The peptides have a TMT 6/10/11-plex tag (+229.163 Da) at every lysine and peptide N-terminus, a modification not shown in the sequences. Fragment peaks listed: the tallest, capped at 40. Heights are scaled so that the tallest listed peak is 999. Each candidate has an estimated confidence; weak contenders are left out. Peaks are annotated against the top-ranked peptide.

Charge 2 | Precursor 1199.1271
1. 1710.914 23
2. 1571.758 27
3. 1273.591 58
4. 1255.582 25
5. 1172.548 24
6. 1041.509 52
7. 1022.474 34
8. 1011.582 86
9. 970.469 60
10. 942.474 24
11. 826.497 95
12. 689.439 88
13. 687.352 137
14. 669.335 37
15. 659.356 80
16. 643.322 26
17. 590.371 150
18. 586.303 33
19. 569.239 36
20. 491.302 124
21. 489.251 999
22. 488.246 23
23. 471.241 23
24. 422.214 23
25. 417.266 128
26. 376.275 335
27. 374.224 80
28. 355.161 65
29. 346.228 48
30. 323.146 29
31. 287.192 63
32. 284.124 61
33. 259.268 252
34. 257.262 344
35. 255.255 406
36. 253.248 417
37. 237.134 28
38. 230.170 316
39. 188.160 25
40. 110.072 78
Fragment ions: 376.275: y1; 491.302: y2; 590.371: y3; 689.439: y4; 826.497: y5; 1011.582: y7; 1710.914: y14; 287.192: b1; 374.224: b2; 489.251: b3; 586.303: b4; 687.352: b5; 970.469: b8; 1041.509: b9; 1172.548: b10; 1273.591: b11; 1571.758: b14; 471.241: b3-H2O; 669.335: b5-H2O; 1255.582: b11-H2O; 346.228: a2; 659.356: a5; 942.474: a8; 237.134: HV internal; 284.124: PGE internal; 323.146: GQH internal; 355.161: PGEA internal; 422.214: GQHV internal; 110.072: Imm-H; 230.170: tag ion
Ranked matches:
  GSDPTPGEAMTIGQHVVDK - 0.99
Formula: C97[13C]8H171N25[15N]2O34S | Precursor mass error: -0.6 ppm | Share of listed intensity explained: 66% | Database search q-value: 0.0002 | Protein: Oil body-associated protein 2A (KIW84_015179, A0A9D5BQ22)

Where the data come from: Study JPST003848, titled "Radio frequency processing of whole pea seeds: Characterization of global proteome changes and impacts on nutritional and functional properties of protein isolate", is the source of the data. Biological source: Lathyrus oleraceus subsp. oleraceus. The sample: material: seed protein isolate. The protein sample was treated with trypsin for digestion. MS used: Q Exactive.